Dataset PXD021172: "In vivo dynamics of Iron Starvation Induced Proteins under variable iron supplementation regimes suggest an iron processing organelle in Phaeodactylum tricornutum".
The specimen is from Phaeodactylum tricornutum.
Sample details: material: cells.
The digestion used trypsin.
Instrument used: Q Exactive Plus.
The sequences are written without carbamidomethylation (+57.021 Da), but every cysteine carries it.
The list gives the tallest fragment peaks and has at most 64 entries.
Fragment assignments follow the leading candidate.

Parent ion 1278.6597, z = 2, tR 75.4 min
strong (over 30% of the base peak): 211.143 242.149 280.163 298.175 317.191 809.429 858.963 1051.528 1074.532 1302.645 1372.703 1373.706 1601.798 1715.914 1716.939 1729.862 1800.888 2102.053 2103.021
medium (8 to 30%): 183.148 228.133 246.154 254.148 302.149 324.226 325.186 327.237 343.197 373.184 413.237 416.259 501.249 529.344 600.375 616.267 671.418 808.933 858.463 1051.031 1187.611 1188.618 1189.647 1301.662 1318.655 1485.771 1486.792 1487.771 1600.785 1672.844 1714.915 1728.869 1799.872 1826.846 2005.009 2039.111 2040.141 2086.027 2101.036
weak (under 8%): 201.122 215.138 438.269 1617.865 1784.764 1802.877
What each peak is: {"242.15": "b3", "246.15": "y2", "302.15": "internal-PGF", "317.19": "y3", "343.20": "internal-AGLT", "373.18": "internal-PGFA", "416.26": "y4", "438.27": "b5-H2O", "529.34": "y5", "600.38": "y6", "671.42": "y7", "1051.03": "y21^2", "1074.53": "y10", "1187.61": "y11", "1301.66": "y12", "1372.70": "y13", "1373.71": "y13 M+1", "1485.77": "y14", "1600.79": "y15", "1601.80": "y15 M+1", "1728.87": "y17", "1799.87": "y18", "2101.04": "y21"}
Candidates: {"LAGLTPGFAGADIANICNEAAIVAAR": "fairly confident, 85%"}
Elemental formula: C111H182N32O35S | Monoisotopic mass: 2555.3166 Da | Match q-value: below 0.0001 | Observed mass: 2555.305 Da | Stretches of unproven order: L1-G3, L4-T5, P6-F8, G10-A11, C17-E19, A25-R26